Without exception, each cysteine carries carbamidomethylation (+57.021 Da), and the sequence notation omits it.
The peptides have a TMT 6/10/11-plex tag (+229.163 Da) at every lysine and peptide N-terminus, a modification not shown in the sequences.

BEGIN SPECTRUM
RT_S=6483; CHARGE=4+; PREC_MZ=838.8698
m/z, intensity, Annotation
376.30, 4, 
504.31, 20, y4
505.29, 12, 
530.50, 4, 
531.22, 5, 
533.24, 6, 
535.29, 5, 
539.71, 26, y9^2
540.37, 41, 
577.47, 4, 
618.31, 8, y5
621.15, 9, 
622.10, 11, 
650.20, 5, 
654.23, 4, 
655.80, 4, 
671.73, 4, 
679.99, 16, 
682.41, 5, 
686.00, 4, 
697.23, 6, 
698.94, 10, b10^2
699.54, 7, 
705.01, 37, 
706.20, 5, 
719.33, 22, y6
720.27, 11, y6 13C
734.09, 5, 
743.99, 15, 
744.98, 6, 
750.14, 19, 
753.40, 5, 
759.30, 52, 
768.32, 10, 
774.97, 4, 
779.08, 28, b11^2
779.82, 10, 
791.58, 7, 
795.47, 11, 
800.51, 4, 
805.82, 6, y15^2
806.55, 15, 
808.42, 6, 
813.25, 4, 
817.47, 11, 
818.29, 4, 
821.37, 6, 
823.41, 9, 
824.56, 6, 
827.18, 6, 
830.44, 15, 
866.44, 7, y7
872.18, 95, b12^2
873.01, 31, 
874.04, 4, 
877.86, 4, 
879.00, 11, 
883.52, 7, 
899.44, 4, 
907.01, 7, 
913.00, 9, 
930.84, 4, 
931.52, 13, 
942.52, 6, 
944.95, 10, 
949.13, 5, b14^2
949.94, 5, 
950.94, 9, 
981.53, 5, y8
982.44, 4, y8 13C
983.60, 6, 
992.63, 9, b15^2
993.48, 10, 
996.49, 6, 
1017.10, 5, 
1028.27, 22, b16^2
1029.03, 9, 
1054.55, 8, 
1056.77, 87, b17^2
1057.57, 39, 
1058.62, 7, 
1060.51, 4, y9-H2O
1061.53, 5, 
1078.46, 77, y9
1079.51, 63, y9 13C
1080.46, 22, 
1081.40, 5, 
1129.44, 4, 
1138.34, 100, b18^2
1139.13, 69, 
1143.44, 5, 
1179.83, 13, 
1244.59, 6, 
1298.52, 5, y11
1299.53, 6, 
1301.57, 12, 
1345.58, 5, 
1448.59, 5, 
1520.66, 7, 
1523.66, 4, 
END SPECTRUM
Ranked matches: {"TRDGSDYEGWCWPGSAGYPDFTNPTMR": "high"}
Chemical formula: C144[13C]4H207N38[15N]O47S2; Calculated mass: 3351.4553 Da; Intensity explained: 43%; Bonds covered: 13 of 26; Protein: Neutral alpha-glucosidase AB (GANAB, Q14697); Residues: 492-518; Neutral mass: 3351.450 Da

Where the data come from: The sample was taken from Homo sapiens. Recorded for this sample: fraction: 5. The digestion used trypsin. The mass spectrometer used was Orbitrap Fusion Lumos, with CID as the fragmentation method. Fragment tolerance: 0.5 m/z.